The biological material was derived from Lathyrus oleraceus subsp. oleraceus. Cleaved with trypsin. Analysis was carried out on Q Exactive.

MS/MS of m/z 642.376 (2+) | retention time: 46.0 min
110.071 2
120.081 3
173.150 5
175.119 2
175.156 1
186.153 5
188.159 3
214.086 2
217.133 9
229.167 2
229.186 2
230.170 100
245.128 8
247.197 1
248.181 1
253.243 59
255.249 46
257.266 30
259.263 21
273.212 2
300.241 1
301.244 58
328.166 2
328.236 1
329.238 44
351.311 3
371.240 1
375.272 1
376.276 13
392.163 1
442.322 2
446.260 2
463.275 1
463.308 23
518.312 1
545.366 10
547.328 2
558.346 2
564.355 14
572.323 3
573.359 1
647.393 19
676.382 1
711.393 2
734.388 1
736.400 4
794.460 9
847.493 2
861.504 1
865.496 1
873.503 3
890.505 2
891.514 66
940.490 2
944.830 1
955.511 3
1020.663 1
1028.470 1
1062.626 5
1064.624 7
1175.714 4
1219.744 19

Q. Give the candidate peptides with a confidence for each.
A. (+229.16)-VPFM(+15.99)TSK(+229.16)
Chance of being right: 0.99
Not ruled out: none

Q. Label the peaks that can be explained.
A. 230.170 [intact tag] | 891.514 [y6-CH4SO] | 301.244 [a1] | 329.238 [b1] | 463.308 [y2] | 647.393 [y4-CH4SO] | 564.355 [y3] | 376.276 [y1] | 545.366 [a3] | 794.460 [y5-CH4SO] | 955.511 [y6] | 120.081 [immonium F] | 547.328 [y3-NH3] | 711.393 [y4] | 392.163 [internal-PFM(+15.99)] | 573.359 [b3]

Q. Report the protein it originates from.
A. Serpin domain-containing protein (KIW84_051538, A0A9D5ADR1, Pisum sativum), residues 233 to 239 (not unique: other genes encoding it, 4).